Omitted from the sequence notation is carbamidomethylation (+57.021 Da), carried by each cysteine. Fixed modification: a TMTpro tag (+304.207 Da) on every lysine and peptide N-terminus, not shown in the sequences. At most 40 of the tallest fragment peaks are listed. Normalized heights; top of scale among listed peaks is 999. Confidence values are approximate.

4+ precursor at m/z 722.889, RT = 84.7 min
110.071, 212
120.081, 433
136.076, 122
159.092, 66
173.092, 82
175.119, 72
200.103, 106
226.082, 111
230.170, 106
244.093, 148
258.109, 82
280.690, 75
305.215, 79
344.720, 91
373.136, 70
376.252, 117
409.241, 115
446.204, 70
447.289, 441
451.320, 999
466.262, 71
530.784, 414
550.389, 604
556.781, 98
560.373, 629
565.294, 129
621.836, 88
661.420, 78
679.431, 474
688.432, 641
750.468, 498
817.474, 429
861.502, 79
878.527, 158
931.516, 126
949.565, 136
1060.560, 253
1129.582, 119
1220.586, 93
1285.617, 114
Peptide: AALQENECLLASSTFAQAEVK
Chance of being right: 99%
Modified residues: only the fixed ones | Bonds covered: 14 of 20 | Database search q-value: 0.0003 | Protein match: Leucine-rich PPR motif-containing protein, mitochondrial (Lrpprc, Q6PB66) | Species: Mus musculus | Neutral mass: 2887.527 Da | Order taken from the database: L9-F15
Matched peaks: 451.320 [y1] | 688.432 [b4] | 560.373 [b3] | 550.389 [y2] | 750.468 [y4] | 679.431 [y3] | 447.289 [b2] | 120.081 [imm(F)] | 817.474 [b5] | 1060.560 [b7] | 878.527 [y5] | 244.093 [int(EN)] | 949.565 [y6] | 931.516 [b6] | 376.252 [b1] | 226.082 [int(EN-H2O)] | 200.103 [int(AQ)] | 1220.586 [b8] | 258.109 [int(QE)] | 305.215 [whole tag] | 861.502 [y5-NH3] | 661.420 [y3-H2O] | 373.136 [int(ENE)]

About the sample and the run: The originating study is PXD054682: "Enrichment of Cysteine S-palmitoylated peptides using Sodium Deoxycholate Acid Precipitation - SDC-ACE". The study covers Acyrthosiphon pisum and Mus musculus. Recorded for this sample: material: tissue membrane protein fraction (pooled TMT mix of six tissues); tmt channels: kidney, heart, brain, liver, brown adipose tissue, white adipose tissue (2 replicates each), tissue mixture; extract: SDC-ACE enriched de-palmitoylated peptides; method: TMTpro labelling, high pH RP fractionation, Orbitrap Exploris 480, HCD; fraction: high pH fraction 05. Digestion: trypsin. Fragmentation used: HCD.